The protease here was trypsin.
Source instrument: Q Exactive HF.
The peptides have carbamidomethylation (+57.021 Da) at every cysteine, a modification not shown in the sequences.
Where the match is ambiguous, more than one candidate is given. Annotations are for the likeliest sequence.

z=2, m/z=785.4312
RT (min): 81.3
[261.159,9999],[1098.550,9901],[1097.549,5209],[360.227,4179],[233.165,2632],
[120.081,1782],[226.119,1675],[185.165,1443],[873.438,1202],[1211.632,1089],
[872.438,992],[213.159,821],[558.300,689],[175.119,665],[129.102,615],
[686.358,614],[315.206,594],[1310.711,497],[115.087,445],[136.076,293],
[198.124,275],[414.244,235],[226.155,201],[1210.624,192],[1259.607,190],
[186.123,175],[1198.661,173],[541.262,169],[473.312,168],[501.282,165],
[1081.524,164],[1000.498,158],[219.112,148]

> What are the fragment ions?
120.08 is imm(F) | 175.12 is y1 | 185.17 is int LV-CO | 198.12 is int PQ-CO | 213.16 is int LV | 226.12 is int PQ | 233.17 is a2 | 261.16 is b2 | 360.23 is b3 | 414.24 is y4 | 473.31 is b4 | 501.28 is y5 | 558.30 is y6 | 686.36 is y7 | 872.44 is y8 | 1000.50 is y9 | 1097.55 is y10 | 1210.62 is y11

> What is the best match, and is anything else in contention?
FLVIPQWQGSPAAR
Confidence: firm

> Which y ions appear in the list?
y1, y4, y5, y6, y7, y8, y9, y10 and y11.

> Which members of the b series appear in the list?
b2, b3 and b4.

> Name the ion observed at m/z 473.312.
The annotation at m/z 473.312 is b4, which stands for the first 4 residues (FLVI), charge 1+.

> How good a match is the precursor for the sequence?
The error is +1.0 ppm relative to the theoretical m/z of 785.4304.